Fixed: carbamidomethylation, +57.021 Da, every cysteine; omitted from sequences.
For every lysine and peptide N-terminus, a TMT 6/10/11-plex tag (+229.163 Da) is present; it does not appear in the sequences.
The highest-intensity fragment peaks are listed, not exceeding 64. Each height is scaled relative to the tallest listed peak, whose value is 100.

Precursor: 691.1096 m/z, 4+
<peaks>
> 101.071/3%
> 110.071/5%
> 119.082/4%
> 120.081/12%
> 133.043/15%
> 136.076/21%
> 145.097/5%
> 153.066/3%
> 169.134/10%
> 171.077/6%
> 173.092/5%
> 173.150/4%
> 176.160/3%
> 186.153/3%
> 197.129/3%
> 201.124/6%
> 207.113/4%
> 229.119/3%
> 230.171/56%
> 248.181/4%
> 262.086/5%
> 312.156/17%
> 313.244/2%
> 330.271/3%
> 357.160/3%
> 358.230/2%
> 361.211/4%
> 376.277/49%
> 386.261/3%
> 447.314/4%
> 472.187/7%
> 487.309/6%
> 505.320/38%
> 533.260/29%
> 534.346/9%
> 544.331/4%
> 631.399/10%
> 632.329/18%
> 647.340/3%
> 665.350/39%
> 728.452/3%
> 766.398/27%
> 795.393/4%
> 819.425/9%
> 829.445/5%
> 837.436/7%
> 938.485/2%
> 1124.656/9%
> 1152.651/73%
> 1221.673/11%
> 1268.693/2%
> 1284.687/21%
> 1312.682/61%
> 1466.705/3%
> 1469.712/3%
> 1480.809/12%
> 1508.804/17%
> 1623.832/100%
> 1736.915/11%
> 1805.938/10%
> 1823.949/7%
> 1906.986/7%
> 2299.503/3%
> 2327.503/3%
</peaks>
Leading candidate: MGDVYKCPVDLSTATCEK, 99%
Mods: only the fixed ones
Molecular formula: C110[13C]12H200N25[15N]3O37S3
Theoretical neutral mass: 2760.4105 Da
Mass error: -0.4 ppm
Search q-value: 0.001
Taxon: Homo sapiens
Observed mass: 2760.409 Da
Order taken from the database: G2-D3, P8-V9
Peak identities: 133.043 immonium C(cam) | 136.076 immonium Y | 145.097 int. TA-CO | 169.134 int. PV-CO | 173.092 int. TA | 197.129 int. PV | 201.124 int. LS | 229.119 int. DL | 230.171 cleaved tag | 262.086 int. TC | 312.156 int. PVD | 357.160 int. CPV | 361.211 b(1) | 376.277 y(1) | 472.187 int. CPVD | 487.309 y(2)-H2O | 505.320 y(2) | 533.260 b(3) | 632.329 b(4) | 647.340 y(3)-H2O | 665.350 y(3) | 766.398 y(4) | 795.393 b(5) | 819.425 y(5)-H2O | 837.436 y(5) | 938.485 y(6) | 1124.656 a(6) | 1152.651 b(6) | 1284.687 a(7) | 1312.682 b(7) | 1480.809 a(9) | 1508.804 b(9) | 1623.832 b(10) | 1736.915 b(11) | 1805.938 b(12)-H2O | 1823.949 b(12) | 1906.986 b(13)-H2O

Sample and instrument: In terms of species, the sample is from Homo sapiens. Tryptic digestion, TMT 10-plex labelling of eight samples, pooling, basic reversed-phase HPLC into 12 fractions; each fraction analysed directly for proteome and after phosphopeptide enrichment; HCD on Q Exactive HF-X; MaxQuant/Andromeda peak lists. Sample conditions: strain: iPSC line with NKX2-1 GFP and SFTPC tdTomato reporters; material: iPSC-derived alveolar epithelial type 2 cells; genotype: doxycycline-inducible KRAS G12D in AAVS1; extract: whole proteome; tmt mix: doxycycline vs vehicle. Proteins were digested with trypsin. Instrument = Q Exactive HF-X. Multiply charged fragments may be listed at their singly charged m/z, since the data were charge-deconvoluted.